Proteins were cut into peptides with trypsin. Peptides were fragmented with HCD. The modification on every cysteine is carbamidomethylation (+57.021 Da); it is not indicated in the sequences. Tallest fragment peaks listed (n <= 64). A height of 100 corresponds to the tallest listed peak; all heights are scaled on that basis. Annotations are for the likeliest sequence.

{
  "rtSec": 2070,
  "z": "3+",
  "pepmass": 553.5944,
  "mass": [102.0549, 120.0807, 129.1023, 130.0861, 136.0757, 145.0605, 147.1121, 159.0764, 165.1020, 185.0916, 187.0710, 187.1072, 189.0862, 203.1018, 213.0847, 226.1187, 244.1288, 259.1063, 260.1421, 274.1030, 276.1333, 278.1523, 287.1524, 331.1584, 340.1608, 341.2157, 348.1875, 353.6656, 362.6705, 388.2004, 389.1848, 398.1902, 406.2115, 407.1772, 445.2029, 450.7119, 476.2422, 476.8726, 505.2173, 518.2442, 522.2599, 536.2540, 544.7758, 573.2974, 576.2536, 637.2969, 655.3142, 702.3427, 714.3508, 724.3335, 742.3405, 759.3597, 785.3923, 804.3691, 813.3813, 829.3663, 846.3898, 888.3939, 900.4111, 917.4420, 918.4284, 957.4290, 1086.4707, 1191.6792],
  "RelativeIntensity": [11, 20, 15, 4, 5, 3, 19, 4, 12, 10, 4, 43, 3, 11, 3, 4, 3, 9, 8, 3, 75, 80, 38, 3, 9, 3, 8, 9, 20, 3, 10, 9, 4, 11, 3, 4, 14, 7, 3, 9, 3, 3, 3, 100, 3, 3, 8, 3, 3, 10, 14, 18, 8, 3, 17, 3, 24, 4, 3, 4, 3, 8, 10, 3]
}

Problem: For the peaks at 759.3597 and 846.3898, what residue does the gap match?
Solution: The distance between the peaks is 87.0301, which fits the residue mass of serine (S), 87.0320.

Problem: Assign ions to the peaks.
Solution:
147.1121 y1
348.1875 y3
476.2422 y5
573.2974 y6
287.1524 y6++
702.3427 y7
759.3597 y8
846.3898 y9
917.4420 y10
655.3142 b7
742.3405 b8
813.3813 b9
900.4111 b10
450.7119 b10++
957.4290 b11
1086.4707 b12
129.1023 y1-H2O
130.0861 y1-NH3
331.1584 y3-NH3
278.1523 y6-H2O++
829.3663 y9-NH3
536.2540 b6-H2O
637.2969 b7-H2O
724.3335 b8-H2O
362.6705 b8-H2O++
398.1902 b9-H2O++
714.3508 a8
145.0605 int SG
159.0764 int SA
185.0916 int PD-CO
187.0710 int GE
189.0862 int TS
213.0847 int PD
226.1187 int AGP
274.1030 int SGE
340.1608 int PGAN
102.0549 imm(E)

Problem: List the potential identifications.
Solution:
1. GRAGPDTSASGEPGANSK | confident

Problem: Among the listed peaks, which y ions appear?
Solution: y1, y3, y5, y6, y7, y8, y9 and y10.